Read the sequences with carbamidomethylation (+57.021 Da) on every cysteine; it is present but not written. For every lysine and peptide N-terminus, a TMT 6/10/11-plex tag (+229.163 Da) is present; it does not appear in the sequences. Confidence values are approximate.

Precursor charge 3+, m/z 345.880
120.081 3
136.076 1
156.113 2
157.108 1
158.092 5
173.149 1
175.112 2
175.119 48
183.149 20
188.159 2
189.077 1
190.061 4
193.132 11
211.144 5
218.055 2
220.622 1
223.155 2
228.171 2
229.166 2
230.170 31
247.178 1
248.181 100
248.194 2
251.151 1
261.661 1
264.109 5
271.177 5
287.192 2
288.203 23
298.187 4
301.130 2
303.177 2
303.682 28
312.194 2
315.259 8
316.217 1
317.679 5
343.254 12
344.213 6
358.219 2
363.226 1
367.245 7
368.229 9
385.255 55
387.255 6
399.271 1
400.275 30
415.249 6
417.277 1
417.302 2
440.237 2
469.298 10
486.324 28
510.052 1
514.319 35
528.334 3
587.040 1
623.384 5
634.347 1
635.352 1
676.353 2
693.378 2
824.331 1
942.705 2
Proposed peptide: LGNHPIR
Posterior probability: 98%
Share of listed intensity explained: 60%; Backbone bonds with an ion: 6 of 6; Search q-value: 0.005; Taxon: Homo sapiens; Measured neutral mass: 1034.618 Da; Order not shown by the fragments: none
Peak assignments:
m/z 175.119: y1
m/z 288.203: y2
m/z 385.255: y3
m/z 193.132: y3^2+
m/z 261.661: y4^2+
m/z 693.378: y6
m/z 343.254: b1
m/z 400.275: b2
m/z 514.319: b3
m/z 157.108: y1-H2O
m/z 158.092: y1-NH3
m/z 271.177: y2-NH3
m/z 367.245: y3-H2O
m/z 368.229: y3-NH3
m/z 676.353: y6-NH3
m/z 634.347: b4-NH3
m/z 317.679: b4-NH3^2+
m/z 315.259: a1
m/z 486.324: a3
m/z 183.149: int. PI-CO
m/z 211.144: int. PI
m/z 230.170: intact tag

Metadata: The analysed material came from Homo sapiens. Sample details: material: lung tissue; clinical group: never-smoker lung adenocarcinoma without EGFR or ALK alteration; extract: tryptic peptides, high-pH reversed-phase fraction, global proteome; fraction: 2. Proteins were digested with trypsin. Measured on Q Exactive (HCD).